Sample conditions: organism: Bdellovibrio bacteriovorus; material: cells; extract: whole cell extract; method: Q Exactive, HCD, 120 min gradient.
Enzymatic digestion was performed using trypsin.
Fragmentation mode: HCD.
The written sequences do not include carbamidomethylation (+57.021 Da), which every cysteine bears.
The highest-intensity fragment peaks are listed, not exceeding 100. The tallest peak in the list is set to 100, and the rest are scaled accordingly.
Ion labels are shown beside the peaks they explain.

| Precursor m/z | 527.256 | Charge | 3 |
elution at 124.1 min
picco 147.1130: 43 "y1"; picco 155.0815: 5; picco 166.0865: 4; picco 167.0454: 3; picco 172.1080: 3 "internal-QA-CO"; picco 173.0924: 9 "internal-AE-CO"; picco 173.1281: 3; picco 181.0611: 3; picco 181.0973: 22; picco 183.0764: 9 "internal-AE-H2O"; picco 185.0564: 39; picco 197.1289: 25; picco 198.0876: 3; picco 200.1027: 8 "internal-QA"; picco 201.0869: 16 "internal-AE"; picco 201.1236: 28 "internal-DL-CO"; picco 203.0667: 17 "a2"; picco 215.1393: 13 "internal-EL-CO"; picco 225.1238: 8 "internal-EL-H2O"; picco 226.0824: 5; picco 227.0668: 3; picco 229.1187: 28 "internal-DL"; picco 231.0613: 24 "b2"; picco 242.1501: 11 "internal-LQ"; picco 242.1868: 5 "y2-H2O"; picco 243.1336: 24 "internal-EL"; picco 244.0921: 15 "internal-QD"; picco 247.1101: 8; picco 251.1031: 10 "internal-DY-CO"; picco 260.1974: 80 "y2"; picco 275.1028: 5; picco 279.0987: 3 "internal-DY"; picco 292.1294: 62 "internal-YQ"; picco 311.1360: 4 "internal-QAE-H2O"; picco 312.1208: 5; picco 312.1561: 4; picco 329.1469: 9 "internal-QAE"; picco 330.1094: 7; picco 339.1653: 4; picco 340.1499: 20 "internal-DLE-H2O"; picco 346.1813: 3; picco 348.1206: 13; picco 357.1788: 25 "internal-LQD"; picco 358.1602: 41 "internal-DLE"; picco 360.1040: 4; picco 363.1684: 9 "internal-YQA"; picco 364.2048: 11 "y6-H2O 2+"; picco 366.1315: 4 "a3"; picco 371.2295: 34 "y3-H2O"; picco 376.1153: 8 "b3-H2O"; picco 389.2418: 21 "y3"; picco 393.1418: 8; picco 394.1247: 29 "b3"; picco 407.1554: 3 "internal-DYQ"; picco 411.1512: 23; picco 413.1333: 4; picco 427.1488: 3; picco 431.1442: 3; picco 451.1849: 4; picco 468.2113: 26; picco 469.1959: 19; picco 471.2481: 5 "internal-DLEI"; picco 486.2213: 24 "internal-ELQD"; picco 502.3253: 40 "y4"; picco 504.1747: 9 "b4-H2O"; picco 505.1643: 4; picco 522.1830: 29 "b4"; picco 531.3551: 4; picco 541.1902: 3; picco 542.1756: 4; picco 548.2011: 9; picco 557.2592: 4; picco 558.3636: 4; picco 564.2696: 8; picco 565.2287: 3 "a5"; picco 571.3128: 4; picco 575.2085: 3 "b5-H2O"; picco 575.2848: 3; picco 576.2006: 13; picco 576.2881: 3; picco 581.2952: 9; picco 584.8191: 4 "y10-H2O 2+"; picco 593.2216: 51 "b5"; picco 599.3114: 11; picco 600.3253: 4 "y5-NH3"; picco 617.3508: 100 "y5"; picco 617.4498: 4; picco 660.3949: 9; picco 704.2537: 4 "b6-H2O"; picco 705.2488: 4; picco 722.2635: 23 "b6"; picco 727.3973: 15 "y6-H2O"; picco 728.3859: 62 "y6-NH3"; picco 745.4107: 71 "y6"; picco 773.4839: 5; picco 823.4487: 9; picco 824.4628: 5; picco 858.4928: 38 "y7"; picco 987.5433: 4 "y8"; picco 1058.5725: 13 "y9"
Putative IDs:
#1 DDYQAELQDLEIK (confidence 0.99)
Modifications: none | Molecular formula: C68H106N16O27 | Monoisotopic mass: 1578.7413 Da | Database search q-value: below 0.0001 | Order taken from the database: none